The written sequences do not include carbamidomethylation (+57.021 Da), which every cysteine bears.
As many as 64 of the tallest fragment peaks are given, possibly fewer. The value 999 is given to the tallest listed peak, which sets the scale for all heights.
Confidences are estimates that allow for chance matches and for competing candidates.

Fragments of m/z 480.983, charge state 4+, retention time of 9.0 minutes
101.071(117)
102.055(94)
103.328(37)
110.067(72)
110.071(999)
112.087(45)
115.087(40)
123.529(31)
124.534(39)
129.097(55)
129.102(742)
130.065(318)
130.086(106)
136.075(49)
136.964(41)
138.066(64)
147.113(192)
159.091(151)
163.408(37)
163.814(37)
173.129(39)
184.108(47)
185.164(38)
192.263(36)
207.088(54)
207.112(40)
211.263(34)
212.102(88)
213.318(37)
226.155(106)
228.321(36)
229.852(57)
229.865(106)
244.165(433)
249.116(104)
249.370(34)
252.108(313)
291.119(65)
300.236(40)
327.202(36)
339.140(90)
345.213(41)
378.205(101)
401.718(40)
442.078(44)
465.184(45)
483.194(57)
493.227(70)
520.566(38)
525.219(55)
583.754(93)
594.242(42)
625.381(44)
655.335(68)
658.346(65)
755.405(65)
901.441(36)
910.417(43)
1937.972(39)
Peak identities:
imm. H	110.07
y1-H2O	129.10
y2	244.17
b2	252.11
y1	147.11
imm. W	159.09
imm. Q	101.07
y2-H2O	226.16
y1-NH3	130.09
y7^2	378.21
b10^2	583.75
b3	339.14
int PN	212.10
y12^2	655.34
y7	755.41
y6	658.35
b4	525.22
int PN-CO	184.11
imm. R-NH3	112.09
b5-H2O	594.24
y3	345.21
y3-H2O	327.20
Top candidate: HNSWSSSSRHPNQATPK (confidence 0.99)
Mods: none | Elemental formula: C80H121N29O27 | Calculated monoisotopic mass: 1919.8987 Da | Backbone bonds with an ion: 9 of 16 | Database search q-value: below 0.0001

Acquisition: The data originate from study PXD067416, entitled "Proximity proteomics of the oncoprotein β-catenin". In terms of species, the sample is from Homo sapiens. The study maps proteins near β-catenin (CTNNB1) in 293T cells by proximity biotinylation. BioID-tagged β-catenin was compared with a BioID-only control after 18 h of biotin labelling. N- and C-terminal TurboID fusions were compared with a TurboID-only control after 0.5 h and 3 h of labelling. The sample: strain: HEK293T; material: cells, streptavidin pull-down of biotinylated proteins; treatment: biotin; dose: 500 µM biotin; time: 3 h biotin labelling; medium: DMEM with 10% fetal bovine serum. Proteins were digested with trypsin. Acquisition: HCD on LTQ Orbitrap Velos.